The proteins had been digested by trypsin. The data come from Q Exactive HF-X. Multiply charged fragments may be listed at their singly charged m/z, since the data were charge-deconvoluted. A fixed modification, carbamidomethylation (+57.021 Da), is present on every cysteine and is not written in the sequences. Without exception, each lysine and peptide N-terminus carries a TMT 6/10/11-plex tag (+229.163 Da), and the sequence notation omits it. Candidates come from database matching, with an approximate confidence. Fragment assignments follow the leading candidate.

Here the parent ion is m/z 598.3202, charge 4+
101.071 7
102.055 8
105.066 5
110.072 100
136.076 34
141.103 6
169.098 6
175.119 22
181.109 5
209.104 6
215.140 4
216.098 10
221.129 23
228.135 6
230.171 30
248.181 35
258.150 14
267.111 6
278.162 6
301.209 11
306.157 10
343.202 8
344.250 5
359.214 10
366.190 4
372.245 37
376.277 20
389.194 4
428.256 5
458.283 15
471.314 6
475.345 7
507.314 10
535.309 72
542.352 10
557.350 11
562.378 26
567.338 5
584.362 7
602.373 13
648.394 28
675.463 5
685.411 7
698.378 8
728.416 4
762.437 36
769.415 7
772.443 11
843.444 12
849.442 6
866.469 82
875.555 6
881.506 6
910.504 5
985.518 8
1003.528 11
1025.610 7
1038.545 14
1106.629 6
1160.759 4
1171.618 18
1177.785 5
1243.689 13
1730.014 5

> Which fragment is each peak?
110.07: immonium H
866.47: y8
535.31: b3
372.25: b2
762.44: b5
136.08: immonium Y
230.17: cleaved tag
648.39: b4
175.12: y1
1171.62: y11
301.21: b1
1003.53: y9
216.10: int SQ
507.31: a3
306.16: int PAH
698.38: y6
102.06: immonium E
101.07: immonium Q
769.42: y7
228.14: int LN
209.10: int AH
169.10: int PA
141.10: int PA-CO
849.44: y8-NH3
344.25: a2
567.34: y5
181.11: int AH-CO
366.19: y3-NH3

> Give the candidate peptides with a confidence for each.
AAYLNLSQEPAHPAMALHAR
Certainty: firm, 99%

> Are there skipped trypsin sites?
No.

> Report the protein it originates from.
Chromodomain-helicase-DNA-binding protein 3 (CHD3, Q12873), residues 1813 to 1832.

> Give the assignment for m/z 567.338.
The peak at m/z 567.338 belongs to y5, i.e. the last 5 residues (ALHAR), charge 1+.

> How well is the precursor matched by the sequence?
Compared with the calculated m/z (598.3205), the error amounts to -0.5 ppm.